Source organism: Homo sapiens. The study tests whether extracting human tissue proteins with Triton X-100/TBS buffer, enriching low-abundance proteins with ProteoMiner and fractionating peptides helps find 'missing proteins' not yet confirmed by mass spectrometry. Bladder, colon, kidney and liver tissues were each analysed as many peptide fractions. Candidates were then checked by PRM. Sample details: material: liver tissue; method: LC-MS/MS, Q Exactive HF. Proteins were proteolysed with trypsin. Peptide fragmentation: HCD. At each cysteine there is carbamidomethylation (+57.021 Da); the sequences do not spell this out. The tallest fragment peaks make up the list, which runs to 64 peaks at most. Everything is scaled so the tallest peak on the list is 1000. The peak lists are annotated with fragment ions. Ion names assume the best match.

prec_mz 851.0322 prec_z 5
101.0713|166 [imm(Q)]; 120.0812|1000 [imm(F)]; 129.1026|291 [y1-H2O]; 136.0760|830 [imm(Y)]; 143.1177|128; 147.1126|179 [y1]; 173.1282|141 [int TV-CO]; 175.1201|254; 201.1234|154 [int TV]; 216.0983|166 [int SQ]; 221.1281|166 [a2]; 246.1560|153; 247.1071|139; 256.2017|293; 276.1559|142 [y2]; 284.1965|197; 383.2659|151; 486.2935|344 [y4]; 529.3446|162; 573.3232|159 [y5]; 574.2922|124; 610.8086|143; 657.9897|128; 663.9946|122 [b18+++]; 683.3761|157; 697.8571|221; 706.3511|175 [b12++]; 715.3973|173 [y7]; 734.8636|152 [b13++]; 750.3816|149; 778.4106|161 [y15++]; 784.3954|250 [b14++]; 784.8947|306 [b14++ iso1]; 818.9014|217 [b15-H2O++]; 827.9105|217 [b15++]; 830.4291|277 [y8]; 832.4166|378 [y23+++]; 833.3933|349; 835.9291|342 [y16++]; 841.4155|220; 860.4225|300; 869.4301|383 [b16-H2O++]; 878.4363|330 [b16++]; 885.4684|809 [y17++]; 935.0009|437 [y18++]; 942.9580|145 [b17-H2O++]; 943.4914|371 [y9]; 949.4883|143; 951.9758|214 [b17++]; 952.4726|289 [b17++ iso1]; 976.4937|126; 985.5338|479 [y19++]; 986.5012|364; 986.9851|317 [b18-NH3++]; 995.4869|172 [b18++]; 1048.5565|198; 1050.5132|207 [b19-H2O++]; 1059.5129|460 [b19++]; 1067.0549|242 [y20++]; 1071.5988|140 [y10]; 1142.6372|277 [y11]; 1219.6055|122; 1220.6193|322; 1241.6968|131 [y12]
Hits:
* FTCSGKPIHHFVGVSTFSQYTVVDENAVAKIDAASPLEK with an M+1 precursor, 90%
Bond coverage: 23 of 38
Precursor neutral mass: 4250.125 Da (M+1 peak)
Order not fixed by the main ion series: F1-V12, E25-A27, P36-L37